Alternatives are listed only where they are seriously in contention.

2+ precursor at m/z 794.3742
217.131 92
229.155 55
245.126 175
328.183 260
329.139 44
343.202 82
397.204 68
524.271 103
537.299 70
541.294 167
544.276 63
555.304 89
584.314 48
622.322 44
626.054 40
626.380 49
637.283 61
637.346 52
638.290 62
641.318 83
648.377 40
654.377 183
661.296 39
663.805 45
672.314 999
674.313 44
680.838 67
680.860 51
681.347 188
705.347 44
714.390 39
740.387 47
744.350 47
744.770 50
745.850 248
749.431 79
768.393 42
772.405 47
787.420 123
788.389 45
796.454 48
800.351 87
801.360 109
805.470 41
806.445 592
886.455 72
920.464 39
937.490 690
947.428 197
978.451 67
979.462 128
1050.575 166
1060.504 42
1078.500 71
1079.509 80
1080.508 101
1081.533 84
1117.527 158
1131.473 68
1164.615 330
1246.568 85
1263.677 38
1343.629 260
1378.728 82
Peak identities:
ion	m/z
a2	217.131
b2	245.126
int PEGL	397.204
int PEGLF	544.276
y5	637.283
b6	641.318
y11-NH3 2+	663.805
y11 2+	672.314
y12 2+	745.850
b7	788.389
y6	800.351
y7	947.428
y8	1060.504
b9	1080.508
y9	1117.527
y10	1246.568
y11	1343.629
Proposed sequence: PFPEGLFYEFEGR, very high, 99%
Elemental formula: C77H102N16O21
Calculated monoisotopic mass: 1586.7405 Da
Explained intensity: 36%
Bonds covered: 9 of 12
Species: Homo sapiens
Observed mass: 1586.734 Da
Residues whose order the peaks leave open: F10-R13

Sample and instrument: The material is from Homo sapiens. Sample details: material: esophagogastric junction tissue. The digestion used trypsin. Note that the instrument was autoflex.